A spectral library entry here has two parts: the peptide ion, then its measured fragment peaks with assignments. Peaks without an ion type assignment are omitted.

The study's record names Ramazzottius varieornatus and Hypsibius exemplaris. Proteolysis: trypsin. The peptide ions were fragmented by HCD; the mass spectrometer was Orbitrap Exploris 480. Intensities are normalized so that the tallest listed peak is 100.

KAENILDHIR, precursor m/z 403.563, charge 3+
173.092	17	internal-AE-CO
175.119	24	y1
183.113	9	b2-NH3
200.140	14	b2
201.087	17	internal-AE
213.135	25	y3^2+
226.083	4	internal-EN-H2O
244.093	11	internal-EN
253.093	8	internal-DH
270.649	10	y4^2+
288.203	20	y2
311.172	4	b3-H2O
312.156	4	b3-NH3
315.130	19	internal-AEN
327.194	9	y5^2+
329.182	4	b3
339.165	4	internal-ENI-H2O
357.177	3	internal-ENI
366.178	7	internal-LDH
397.563	2	precursor-H2O^3+
397.888	24	precursor-NH3^3+
408.236	3	y3-NH3
425.262	63	y3
426.199	39	b4-NH3
428.215	5	internal-AENI
440.753	9	y7^2+
443.224	14	b4
496.271	10	y8-H2O^2+
505.272	8	y8^2+
522.277	7	y4-H2O
528.317	12	a5
531.787	2	y9-H2O^2+
539.283	24	b5-NH3
540.289	100	y4
556.309	25	b5
635.359	5	y5-H2O
636.344	3	y5-NH3
653.373	61	y5
766.456	13	y6
880.498	16	y7
Conf.: 99%

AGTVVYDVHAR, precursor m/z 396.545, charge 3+
129.066	17	b2
131.082	4	internal-GT-CO
136.076	73	immonium Y
141.066	4	internal-GT-H2O
159.077	8	internal-GT
171.150	31	internal-VV-CO
173.128	47	internal-TV-CO
175.119	25	y1
183.113	9	internal-TV-H2O
192.111	31	y3^2+
199.144	12	internal-VV
201.123	15	internal-TV
202.121	4	a3
209.104	3	internal-HA
212.103	13	b3-H2O
230.113	12	b3
235.145	34	internal-VY-CO
237.136	5	internal-VH
240.135	29	internal-GTV-H2O
241.646	33	y4^2+
246.156	31	y2
251.104	4	internal-YD-CO
258.146	4	internal-GTV
263.140	9	internal-VY
279.098	7	internal-YD
299.158	10	y5^2+
311.171	7	b4-H2O
329.181	4	b4
366.188	4	y3-NH3
371.687	3	y6-H2O^2+
378.165	11	internal-VYD
380.691	45	y6^2+
383.216	40	y3
410.241	5	b5-H2O
430.225	33	y7^2+
479.758	5	y8^2+
482.285	43	y4
549.792	4	y10-H2O^2+
573.298	3	b6-H2O
580.285	5	y5-NH3
597.310	75	y5
743.351	4	y6-NH3
760.375	100	y6
859.443	45	y7
Conf.: 99%

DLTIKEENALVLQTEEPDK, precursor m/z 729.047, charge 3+
185.165	8	internal-LV-CO
201.124	41	a2
213.086	8	internal-PD
213.159	8	internal-LV
229.118	12	b2
242.150	12	internal-LQ
259.094	6	internal-EE
262.139	10	y2
312.157	7	b3-H2O
330.165	11	b3
342.127	5	internal-EPD
359.193	73	y3
360.139	7	internal-TEE
414.689	13	y7-H2O^2+
425.240	8	b4-H2O
463.237	9	b8-H2O^2+
470.224	17	y4-H2O
471.236	5	y8-H2O^2+
472.241	17	b8^2+
488.240	10	y4
498.756	11	b9-H2O^2+
507.758	29	b9^2+
564.305	9	b10^2+
617.279	17	y5
700.385	6	b6
718.327	73	y6
828.373	19	y7-H2O
829.353	34	y7-NH3
846.384	68	y7
941.456	14	y8-H2O
943.477	34	b8
959.470	100	y8
1014.510	98	b9
1040.531	10	y9-H2O
1058.537	58	y9
1110.572	17	b10-NH3
1127.601	55	b10
1171.619	10	y10
1226.666	19	b11
1339.755	7	b12
Conf.: 99%